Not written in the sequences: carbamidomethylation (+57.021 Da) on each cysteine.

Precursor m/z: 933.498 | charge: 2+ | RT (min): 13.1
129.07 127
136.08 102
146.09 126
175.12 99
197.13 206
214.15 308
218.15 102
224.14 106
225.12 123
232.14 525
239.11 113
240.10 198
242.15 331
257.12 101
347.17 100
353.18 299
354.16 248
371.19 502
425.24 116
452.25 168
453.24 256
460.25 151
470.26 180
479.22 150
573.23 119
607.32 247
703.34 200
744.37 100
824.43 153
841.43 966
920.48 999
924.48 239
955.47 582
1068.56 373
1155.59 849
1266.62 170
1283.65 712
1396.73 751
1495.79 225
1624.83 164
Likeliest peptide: QLEVLQSINPHFLDGR 99%
Share of listed intensity explained: 76% | Bond coverage: 14 of 15 | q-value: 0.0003 | Neutral mass: 1864.981 Da
Ions assigned: 175.12 [y1+] | 214.15 [a2+] | 224.14 [b2-H2O+] | 225.12 [b2-NH3+] | 232.14 [y2+] | 242.15 [b2+] | 347.17 [y3+] | 353.18 [b3-H2O+] | 354.16 [b3-NH3+] | 371.19 [b3+] | 452.25 [b4-H2O+] | 453.24 [b4-NH3+] | 460.25 [y4+] | 470.26 [b4+] | 607.32 [y5+] | 744.37 [y6+] | 841.43 [y7+] | 924.48 [precursor-H2O++] | 955.47 [y8+] | 1068.56 [y9+] | 1155.59 [y10+] | 1266.62 [y11-NH3+] | 1283.65 [y11+] | 1396.73 [y12+] | 1495.79 [y13+] | 1624.83 [y14+]

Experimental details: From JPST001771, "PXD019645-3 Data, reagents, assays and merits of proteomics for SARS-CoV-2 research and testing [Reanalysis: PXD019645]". Sample conditions: material: cells. The digest was prepared with trypsin. Instrument: Orbitrap Fusion Lumos.